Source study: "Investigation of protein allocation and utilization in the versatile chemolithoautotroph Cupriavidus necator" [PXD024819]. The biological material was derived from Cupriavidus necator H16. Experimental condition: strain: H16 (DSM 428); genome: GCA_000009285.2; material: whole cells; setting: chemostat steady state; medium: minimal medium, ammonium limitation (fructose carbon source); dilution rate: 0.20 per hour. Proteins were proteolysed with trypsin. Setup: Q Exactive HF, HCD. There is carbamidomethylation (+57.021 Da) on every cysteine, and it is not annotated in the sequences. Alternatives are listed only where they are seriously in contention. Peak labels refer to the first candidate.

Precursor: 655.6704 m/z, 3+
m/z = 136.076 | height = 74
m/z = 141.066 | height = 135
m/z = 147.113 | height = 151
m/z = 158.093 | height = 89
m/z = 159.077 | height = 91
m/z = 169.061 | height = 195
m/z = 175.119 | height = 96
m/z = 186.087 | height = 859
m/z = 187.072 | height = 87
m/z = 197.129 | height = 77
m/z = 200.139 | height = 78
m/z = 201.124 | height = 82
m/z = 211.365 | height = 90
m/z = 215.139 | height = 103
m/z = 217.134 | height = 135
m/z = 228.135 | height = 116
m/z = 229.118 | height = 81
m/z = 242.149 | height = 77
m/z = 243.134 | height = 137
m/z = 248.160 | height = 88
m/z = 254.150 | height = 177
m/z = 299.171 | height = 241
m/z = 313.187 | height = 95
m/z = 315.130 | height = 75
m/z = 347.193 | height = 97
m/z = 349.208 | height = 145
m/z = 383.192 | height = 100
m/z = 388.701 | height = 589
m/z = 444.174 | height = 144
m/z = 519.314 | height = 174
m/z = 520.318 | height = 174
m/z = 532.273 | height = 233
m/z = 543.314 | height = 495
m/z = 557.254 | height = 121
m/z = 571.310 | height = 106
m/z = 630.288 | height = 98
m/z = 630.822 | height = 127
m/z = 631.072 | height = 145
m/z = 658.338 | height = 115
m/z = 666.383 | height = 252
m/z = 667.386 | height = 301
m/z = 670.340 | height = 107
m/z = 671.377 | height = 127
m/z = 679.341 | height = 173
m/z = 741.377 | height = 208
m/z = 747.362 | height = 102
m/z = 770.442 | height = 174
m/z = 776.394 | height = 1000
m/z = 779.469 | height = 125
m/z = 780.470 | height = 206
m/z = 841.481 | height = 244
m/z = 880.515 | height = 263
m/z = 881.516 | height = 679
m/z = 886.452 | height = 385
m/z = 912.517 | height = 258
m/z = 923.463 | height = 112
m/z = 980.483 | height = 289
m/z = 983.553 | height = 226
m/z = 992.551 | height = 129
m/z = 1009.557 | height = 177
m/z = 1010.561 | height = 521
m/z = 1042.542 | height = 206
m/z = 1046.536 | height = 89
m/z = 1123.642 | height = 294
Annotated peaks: 147.113 [y1 +K] | 532.273 [y5] | 679.341 [y6 +F] | 776.394 [y7 +P] | 388.701 [y7(2+)] | 923.463 [y8 +F] | 980.483 [y9 +G] | 571.310 [b5] | 658.338 [b6 +S] | 886.452 [b8 +ID] | 1042.542 [b10 +VG] | 630.288 [internal PFAQAD]
Putative peptide: DKVDLSIDVGFPFAQADK
Reliability: 99%
Could also be: none
Modifications: none
Chemical formula: C89H137N21O29
Calculated mass: 1963.9891 Da
Error: +0.1 ppm
Intensity explained: 27%
Backbone bonds with an ion: 9 of 17
Taxon: Cupriavidus necator
Residues whose order the peaks leave open: D1-L5, I7-D8, A14-D17
Probable second peptide in the scan: DAQELLAIQAAAVQPVAEK (3+), giving 187.072 [b2] | 315.130 [b3] | 347.193 [y3] | 444.174 [b4] | 543.314 [y5] | 557.254 [b5] | 670.340 [b6] | 671.377 [y6] | 741.377 [b7] | 770.442 [y7] | 841.481 [y8] | 912.517 [y9] | 983.553 [y10]